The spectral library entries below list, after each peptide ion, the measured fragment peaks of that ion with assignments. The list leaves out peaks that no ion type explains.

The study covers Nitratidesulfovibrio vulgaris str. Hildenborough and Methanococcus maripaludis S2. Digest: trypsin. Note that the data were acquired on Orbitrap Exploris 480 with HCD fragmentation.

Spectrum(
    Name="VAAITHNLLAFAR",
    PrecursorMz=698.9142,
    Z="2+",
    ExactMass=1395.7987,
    masses=[110.07,120.08,143.12,171.11,175.12,242.15,256.17,464.27,471.27,521.79,577.35,578.34,613.86,804.48,941.53,1042.59],
    heights=[52,80,22,43,53,72,14,24,31,41,19,19,32,64,70,100],
    annotation=["imm H","imm F","a2","b2","y1","b3","AAI internal","y4","y8^2","y9^2","y5","y10^2","y11^2","y7","y8","y9"]
)
Assignment confidence: near certain

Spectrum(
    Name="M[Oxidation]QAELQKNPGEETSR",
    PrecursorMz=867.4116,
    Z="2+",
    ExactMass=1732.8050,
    masses=[175.12,212.10,259.08,276.10,283.14,347.14,363.20,412.18,476.18,492.24,525.27,589.26,678.30,694.35,717.32,729.86,775.36,793.89,827.42,835.41,845.41,858.40,858.91,872.37,889.40,941.46,959.46,1017.50,1127.54,1145.56,1258.65,1387.68,1458.71],
    heights=[3,3,2,12,4,9,3,3,15,9,4,9,3,3,6,11,48,2,19,100,4,7,12,2,36,3,11,22,4,19,16,9,9],
    annotation=["y1","b2-CH4SO","b2-NH3","b2","b3-CH4SO","b3","y3","b4-CH4SO","b4","y4","b5-CH4SO","b5","y6","y12^2","b6","y13^2","y7","y14^2","b7-H2O","precursor-CH4SO^2","b7","precursor-H2O^2","precursor-NH3^2","y8-NH3","y8","b8-H2O","b8","y9","y10-H2O","y10","y11","y12","y13"]
)
Assignment confidence: near certain

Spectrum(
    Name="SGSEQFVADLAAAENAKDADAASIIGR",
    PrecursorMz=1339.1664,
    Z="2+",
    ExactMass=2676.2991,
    masses=[175.12,232.14,343.12,345.23,361.14,458.31,471.18,489.20,545.34,608.27,616.38,618.25,619.24,636.27,687.42,717.32,718.31,735.33,788.36,802.45,806.37,873.48,878.97,903.38,921.40,972.00,988.51,1016.48,1021.54,1034.48,1087.51,1095.07,1105.52,1116.60,1159.10,1176.56,1187.64,1247.60,1301.68,1330.17,1330.66,1430.73,1501.77,1572.81,1643.85,1756.94,1871.96,1942.99,2042.06],
    heights=[15,40,9,30,10,12,12,28,28,9,21,22,13,55,100,25,12,59,14,20,29,57,18,12,53,21,53,16,20,31,13,24,33,32,15,18,25,11,40,36,90,40,58,65,48,28,20,24,8],
    annotation=["y1","y2","b4-H2O","y3","b4","y4","b5-H2O","b5","y5","a6","y6","b6-H2O","b6-NH3","b6","y7","b7-H2O","b7-NH3","b7","b8-H2O","y8","b8","y9","y18^2","b9-H2O","b9","y20^2","y10","b10-H2O","y21^2","b10","b11-H2O","y22^2","b11","y11","y23^2","b12","y12","b13","y13","precursor-H2O^2","precursor-NH3^2","y14","y15","y16","y17","y18","y19","y20","y21"]
)
Assignment confidence: near certain

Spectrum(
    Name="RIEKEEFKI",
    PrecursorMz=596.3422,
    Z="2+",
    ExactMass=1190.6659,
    masses=[102.06,120.08,243.17,260.20,270.19,276.17,319.69,393.21,399.24,407.27,457.74,466.75,521.79,522.29,527.33,530.79,534.26,536.31,587.34,628.38,638.37,656.37,757.42,767.41,768.39,785.42,904.49,914.47,915.46,932.49,1060.58],
    heights=[2,4,2,17,1,9,2,3,6,7,2,9,4,5,5,100,1,2,14,2,2,8,7,1,3,38,20,1,3,44,2],
    annotation=["imm E","imm F","y2-NH3","y2","b2","FK internal","b5-H2O^2","b6^2","b3","y3","b7-H2O^2","b7^2","b8-H2O^2","b8-NH3^2","b4","b8^2","KEEF internal","y4","precursor-H2O^2","a5","b5-H2O","b5","a6","b6-H2O","b6-NH3","b6","a7","b7-H2O","b7-NH3","b7","b8"]
)
Assignment confidence: near certain